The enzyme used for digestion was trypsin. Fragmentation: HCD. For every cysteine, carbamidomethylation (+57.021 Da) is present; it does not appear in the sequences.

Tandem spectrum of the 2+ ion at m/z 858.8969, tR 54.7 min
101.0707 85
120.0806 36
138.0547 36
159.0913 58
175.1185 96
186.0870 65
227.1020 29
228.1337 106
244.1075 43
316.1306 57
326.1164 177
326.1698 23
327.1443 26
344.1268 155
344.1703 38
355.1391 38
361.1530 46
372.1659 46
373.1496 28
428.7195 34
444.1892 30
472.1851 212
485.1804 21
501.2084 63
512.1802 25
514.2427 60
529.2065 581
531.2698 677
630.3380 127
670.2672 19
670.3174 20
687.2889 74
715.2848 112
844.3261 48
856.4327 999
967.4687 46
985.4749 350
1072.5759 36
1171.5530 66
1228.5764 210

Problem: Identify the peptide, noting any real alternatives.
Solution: CTVQGWEPEVPCVR, almost certain

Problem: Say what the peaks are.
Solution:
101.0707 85 immonium Q
120.0806 36 unassigned
138.0547 36 unassigned
159.0913 58 immonium W
175.1185 96 y1
186.0870 65 int(QG)
227.1020 29 int(EP)
228.1337 106 int(VQ)
244.1075 43 int(GW)
316.1306 57 int(WE)
326.1164 177 unassigned
326.1698 23 int(PEV)
327.1443 26 unassigned
344.1268 155 unassigned
344.1703 38 unassigned
355.1391 38 int(GWE-H2O)
361.1530 46 b3
372.1659 46 int(QGW)
373.1496 28 int(GWE)
428.7195 34 y7 2+
444.1892 30 unassigned
472.1851 212 b4-NH3
485.1804 21 unassigned
501.2084 63 int(QGWE)
512.1802 25 unassigned
514.2427 60 y4-NH3
529.2065 581 b5-NH3
531.2698 677 y4
630.3380 127 y5
670.2672 19 unassigned
670.3174 20 unassigned
687.2889 74 unassigned
715.2848 112 b6-NH3
844.3261 48 b7-NH3
856.4327 999 y7
967.4687 46 y8-H2O
985.4749 350 y8
1072.5759 36 unassigned
1171.5530 66 y9
1228.5764 210 y10

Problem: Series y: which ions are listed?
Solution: y1, y4, y5, y7, y8, y9 and y10.